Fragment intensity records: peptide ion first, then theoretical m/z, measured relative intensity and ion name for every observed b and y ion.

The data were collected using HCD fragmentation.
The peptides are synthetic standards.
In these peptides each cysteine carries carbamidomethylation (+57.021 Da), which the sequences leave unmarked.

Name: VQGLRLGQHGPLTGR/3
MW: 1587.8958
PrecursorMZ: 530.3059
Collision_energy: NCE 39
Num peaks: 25
175.119 47 y1
228.134 16 b2
232.140 8 y2
272.166 11 y5++
285.156 7 b3
333.188 19 y3
369.206 19 y7++
426.756 3 b8++
446.272 26 y4
461.746 4 y9++
495.286 3 b9++
518.288 3 y10++
523.796 6 b10++
543.325 67 y5
554.341 7 b5
596.339 3 y11++
600.346 100 y6
681.392 94 y13++
724.446 11 b7
737.405 49 y7
745.421 57 y14++
852.505 46 b8
922.485 9 y9
1035.569 8 y10
1046.585 3 b10

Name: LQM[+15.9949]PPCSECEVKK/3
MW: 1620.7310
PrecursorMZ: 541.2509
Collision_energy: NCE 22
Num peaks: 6
242.150 29 b2
389.185 10 b3
568.757 3 y9++
617.284 58 y10++
690.801 100 y11++
754.831 6 y12++

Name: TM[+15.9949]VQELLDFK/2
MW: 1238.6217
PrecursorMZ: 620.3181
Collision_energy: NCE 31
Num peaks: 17
147.113 14 y1
249.090 78 b2
294.181 43 y2
348.159 18 b3
409.208 18 y3
476.217 4 b4
496.277 1 y8++
522.292 14 y4
569.794 5 y9++
605.260 5 b5
635.376 17 y5
718.344 4 b6
764.419 28 y6
892.477 42 y7
946.455 4 b8
991.546 100 y8
1138.581 3 y9

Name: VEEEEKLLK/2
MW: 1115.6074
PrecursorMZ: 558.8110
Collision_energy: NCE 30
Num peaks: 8
147.113 100 y1
229.118 5 b2
260.197 52 y2
373.281 27 y3
616.246 6 b5
744.341 52 b6
857.425 90 b7
970.509 63 b8

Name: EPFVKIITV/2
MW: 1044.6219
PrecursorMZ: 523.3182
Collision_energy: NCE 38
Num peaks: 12
118.086 69 y1
219.134 100 y2
227.103 3 b2
332.218 4 y3
374.171 3 b3
458.797 4 y8++
473.239 3 b4
573.397 22 y5
672.465 8 y6
714.419 7 b6
819.534 3 y7
827.503 1 b7

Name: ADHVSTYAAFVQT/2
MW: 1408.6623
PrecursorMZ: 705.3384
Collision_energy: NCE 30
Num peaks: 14
120.066 7 y1
248.124 41 y2
324.130 22 b3
347.193 8 y3
423.199 33 b4
458.712 19 b9++
510.231 8 b5
532.246 6 b10++
611.278 9 b6
774.342 18 b7
845.379 42 b8
916.416 100 b9
1063.484 62 b10
1162.553 17 b11

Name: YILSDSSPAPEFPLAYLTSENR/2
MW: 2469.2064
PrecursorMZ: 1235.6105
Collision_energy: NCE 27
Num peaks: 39
175.119 5 y1
277.155 20 b2
289.162 8 y2
390.239 8 b3
418.204 6 y3
477.271 7 b4
505.237 16 y4
592.298 13 b5
606.284 25 y5
679.330 13 b6
719.368 25 y6
720.362 9 y12++
766.362 21 b7
768.888 15 y13++
804.407 2 y14++
852.933 27 y15++
882.432 28 y7
896.449 13 y16++
934.452 27 b9
939.965 2 y17++
953.469 17 y8
1040.995 6 y19++
1066.553 3 y9
1097.537 10 y20++
1160.547 8 b11
1163.605 63 y10
1307.615 12 b12
1310.674 23 y11
1439.717 3 y12
1517.752 3 b14
1536.769 98 y13
1588.789 4 b15
1607.806 8 y14
1704.859 100 y15
1751.853 3 b16
1791.891 13 y16
1864.937 2 b17
1878.923 8 y17
1993.950 3 y18

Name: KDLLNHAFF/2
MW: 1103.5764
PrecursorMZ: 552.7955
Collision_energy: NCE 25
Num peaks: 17
166.086 13 y1
244.129 7 b2
313.155 46 y2
357.213 5 b3
361.203 26 b6++
384.192 3 y3
396.722 72 b7++
470.256 100 b8++
521.251 9 y4
584.340 3 b5
635.294 10 y5
721.399 19 b6
748.378 7 y6
792.436 53 b7
861.462 11 y7
939.505 8 b8
976.489 24 y8

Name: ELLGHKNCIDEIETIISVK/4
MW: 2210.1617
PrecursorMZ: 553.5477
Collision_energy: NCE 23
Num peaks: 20
147.113 7 y1
223.652 3 y4++
243.134 9 b2
280.194 6 y5++
330.718 15 y6++
333.213 23 y3
395.239 2 y7++
446.297 63 y4
551.603 3 b14+++
554.631 100 y14+++
559.381 26 y5
590.793 8 b10++
655.314 63 b11++
660.429 69 y6
711.856 41 b12++
767.395 8 y13++
776.377 25 b13++
789.472 28 y7
826.901 24 b14++
883.443 2 b15++

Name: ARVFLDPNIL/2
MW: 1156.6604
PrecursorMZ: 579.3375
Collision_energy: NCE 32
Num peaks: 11
132.102 10 y1
245.186 13 y2
400.227 3 b7++
456.282 5 y4
474.282 5 b4
513.790 7 b9++
587.366 15 b5
702.393 82 b6
799.446 9 b7
913.489 100 b8
1026.573 6 b9

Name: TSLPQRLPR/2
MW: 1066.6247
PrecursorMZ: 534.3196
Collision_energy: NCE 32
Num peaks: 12
175.119 100 y1
189.087 37 b2
271.182 6 y4++
272.172 23 y2
383.738 47 y6++
385.256 16 y3
440.280 26 y7++
483.796 18 y8++
683.383 16 b6
766.468 35 y6
796.468 15 b7
893.520 13 b8

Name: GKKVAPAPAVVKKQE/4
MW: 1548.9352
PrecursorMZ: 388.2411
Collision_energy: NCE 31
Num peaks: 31
148.060 6 y1
186.124 9 b2
242.666 6 b5++
276.119 4 y2
291.192 6 b6++
300.183 10 y8+++
314.219 4 b3
316.192 3 y5++
326.711 8 b7++
356.213 20 y10+++
365.727 5 y6++
375.237 7 b8++
401.245 11 y7++
404.214 14 y3
410.756 8 b9++
413.287 6 b4
449.771 100 y8++
460.290 3 b10++
468.301 1 b14+++
484.324 17 b5
485.290 15 y9++
532.309 18 y4
533.816 12 y10++
569.335 2 y11++
581.377 1 b6
631.377 15 y5
652.414 6 b7
730.446 11 y6
801.483 8 y7
820.504 2 b9
898.536 7 y8

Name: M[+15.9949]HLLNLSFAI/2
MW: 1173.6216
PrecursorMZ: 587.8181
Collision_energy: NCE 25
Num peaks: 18
132.102 43 y1
203.139 100 y2
285.102 5 b2
350.207 16 y3
369.702 9 b6++
398.186 8 b3
413.218 29 b7++
437.239 6 y4
486.752 25 b8++
511.270 11 b4
522.271 32 b9++
550.324 1 y5
625.313 13 b5
664.366 1 y6
738.397 35 b6
825.429 53 b7
972.497 54 b8
1043.534 42 b9